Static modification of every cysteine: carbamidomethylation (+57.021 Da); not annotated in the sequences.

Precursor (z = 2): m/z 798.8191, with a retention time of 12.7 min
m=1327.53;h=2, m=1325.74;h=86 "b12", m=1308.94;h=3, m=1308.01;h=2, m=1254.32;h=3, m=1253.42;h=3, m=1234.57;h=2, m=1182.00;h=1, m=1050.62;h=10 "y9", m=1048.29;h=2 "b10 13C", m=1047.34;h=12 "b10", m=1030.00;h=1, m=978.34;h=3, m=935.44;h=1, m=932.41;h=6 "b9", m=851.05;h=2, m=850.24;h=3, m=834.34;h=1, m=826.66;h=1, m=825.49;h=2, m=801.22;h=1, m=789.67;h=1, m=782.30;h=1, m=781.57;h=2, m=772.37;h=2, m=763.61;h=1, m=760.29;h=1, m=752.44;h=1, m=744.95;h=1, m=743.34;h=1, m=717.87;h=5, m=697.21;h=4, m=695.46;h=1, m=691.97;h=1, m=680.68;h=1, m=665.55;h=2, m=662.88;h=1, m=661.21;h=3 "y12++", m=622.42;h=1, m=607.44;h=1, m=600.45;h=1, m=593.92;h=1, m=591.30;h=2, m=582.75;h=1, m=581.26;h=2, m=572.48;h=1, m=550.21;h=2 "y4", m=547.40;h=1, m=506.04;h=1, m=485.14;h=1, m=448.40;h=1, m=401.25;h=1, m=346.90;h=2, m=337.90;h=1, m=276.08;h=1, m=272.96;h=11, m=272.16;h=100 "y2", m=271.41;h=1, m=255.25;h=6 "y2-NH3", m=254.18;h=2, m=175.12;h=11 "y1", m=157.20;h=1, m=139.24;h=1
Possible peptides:
* CDAEAGRGDDYDPR	99%
PTMs: only the fixed ones
Chemical formula: C62H93N21O27S
Calculated mass: 1595.6270 Da
Matched intensity: 71%
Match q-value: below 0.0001
Measured neutral mass: 1595.624 Da
Order taken from the database: C1-D2, A3-A5, G6-D9, Y11-D12

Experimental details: The study's record names Homo sapiens and Human coronavirus OC43. Experimental condition: strain: HEK293; material: cells. Proteolysis was carried out with trypsin. Measured on Orbitrap Fusion Lumos (HCD). Fragments were measured at unit resolution, so match them within 0.5 m/z.